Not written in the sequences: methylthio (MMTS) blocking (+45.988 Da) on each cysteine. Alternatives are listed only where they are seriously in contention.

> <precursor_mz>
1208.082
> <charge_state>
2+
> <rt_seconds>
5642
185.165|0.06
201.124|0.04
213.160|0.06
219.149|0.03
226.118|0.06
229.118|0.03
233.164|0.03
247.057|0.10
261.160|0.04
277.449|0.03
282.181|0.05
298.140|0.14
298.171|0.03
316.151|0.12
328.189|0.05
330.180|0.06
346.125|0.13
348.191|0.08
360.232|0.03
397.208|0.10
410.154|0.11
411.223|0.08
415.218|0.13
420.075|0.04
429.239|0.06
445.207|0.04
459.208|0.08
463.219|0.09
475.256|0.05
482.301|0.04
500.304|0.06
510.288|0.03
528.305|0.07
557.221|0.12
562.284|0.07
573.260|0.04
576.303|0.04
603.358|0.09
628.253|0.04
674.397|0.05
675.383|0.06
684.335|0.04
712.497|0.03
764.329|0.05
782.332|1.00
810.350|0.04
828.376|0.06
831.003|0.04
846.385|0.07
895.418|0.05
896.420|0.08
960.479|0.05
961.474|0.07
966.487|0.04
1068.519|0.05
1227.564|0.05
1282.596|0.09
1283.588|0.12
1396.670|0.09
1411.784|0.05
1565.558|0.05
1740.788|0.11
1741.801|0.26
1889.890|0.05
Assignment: VLDSLFPCVLGGTTAIPGAFGCGK - probable, 90%
Molecular formula: C107H171N25O30S4
From protein: H(+)-transporting two-sector ATPase (LOC103507511, A0A1S3CY29)
Location: 231-254
Taxon: Diaphorina citri
Measured neutral mass: 2414.149 Da
Order not shown by the fragments: V1-L2, P7-L10, G11-A15, P17-G18, G21-K24
Matched peaks:
m/z 185.165: a2+
m/z 201.124: int. SL
m/z 213.160: b2+
m/z 226.118: int. PGA
m/z 229.118: int. LD
m/z 233.164: int. LF-CO
m/z 247.057: int. PC
m/z 261.160: int. LF
m/z 282.181: int. AIP
m/z 298.140: int. LDS-H2O
m/z 316.151: int. LDS
m/z 328.189: b3+
m/z 330.180: int. SLF-H2O
m/z 346.125: int. PCV
m/z 348.191: int. SLF
m/z 397.208: b4-H2O+
m/z 410.154: y4+
m/z 415.218: b4+
m/z 459.208: int. PCVL
m/z 463.219: int. DSLF
m/z 510.288: b5-H2O+
m/z 528.305: b5+
m/z 557.221: y5+
m/z 628.253: y6+
m/z 675.383: b6+
m/z 782.332: y8+
m/z 895.418: y9+
m/z 1282.596: y14+
m/z 1283.588: y14+ isotope
m/z 1740.788: y18+

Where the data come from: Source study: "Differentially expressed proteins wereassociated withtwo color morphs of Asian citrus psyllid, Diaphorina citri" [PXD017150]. Species sampled: Diaphorina citri. The peptides come from proteins digested with trypsin. The experiment used Q Exactive as its mass spectrometer.